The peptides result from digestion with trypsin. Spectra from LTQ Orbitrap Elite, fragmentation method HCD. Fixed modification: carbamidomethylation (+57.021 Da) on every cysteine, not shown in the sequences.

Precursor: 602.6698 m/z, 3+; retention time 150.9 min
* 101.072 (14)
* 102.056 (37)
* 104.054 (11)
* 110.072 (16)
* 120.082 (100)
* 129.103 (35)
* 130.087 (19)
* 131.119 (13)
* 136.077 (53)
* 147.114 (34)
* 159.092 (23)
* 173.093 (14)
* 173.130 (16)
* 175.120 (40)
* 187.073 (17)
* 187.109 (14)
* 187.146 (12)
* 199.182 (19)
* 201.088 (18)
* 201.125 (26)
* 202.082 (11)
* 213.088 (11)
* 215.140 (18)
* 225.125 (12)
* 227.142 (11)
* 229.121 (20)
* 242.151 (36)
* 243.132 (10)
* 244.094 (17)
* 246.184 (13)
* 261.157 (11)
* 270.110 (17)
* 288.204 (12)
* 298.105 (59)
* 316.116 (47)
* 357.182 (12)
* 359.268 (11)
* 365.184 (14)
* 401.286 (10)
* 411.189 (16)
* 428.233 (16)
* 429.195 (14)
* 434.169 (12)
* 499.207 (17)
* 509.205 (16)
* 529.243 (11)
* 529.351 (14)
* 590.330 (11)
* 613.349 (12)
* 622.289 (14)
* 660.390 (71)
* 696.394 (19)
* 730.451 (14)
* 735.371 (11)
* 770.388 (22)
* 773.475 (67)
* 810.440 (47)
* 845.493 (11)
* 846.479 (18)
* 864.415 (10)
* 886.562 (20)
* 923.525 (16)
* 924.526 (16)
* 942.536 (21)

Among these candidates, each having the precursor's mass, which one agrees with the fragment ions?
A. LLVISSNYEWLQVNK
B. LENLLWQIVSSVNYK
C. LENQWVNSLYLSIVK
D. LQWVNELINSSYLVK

D, namely LQWVNELINSSYLVK. Ion matches (b and y): 2 for A, 3 for B, 6 for C and 9 for D.

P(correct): 0.99
Peak assignments:
- 101.072: Q immonium
- 102.056: E immonium
- 129.103: y1-H2O+
- 130.087: y1-NH3+
- 136.077: Y immonium
- 147.114: y1+
- 159.092: W immonium
- 225.125: b2-NH3+
- 242.151: b2+
- 246.184: y2+
- 357.182: internal NEL
- 359.268: y3+
- 428.233: b3+
- 529.243: internal WVNE
- 696.394: y6+
- 770.388: b6+
- 810.440: y7+
- 923.525: y8+
- 924.526: y8+ 13C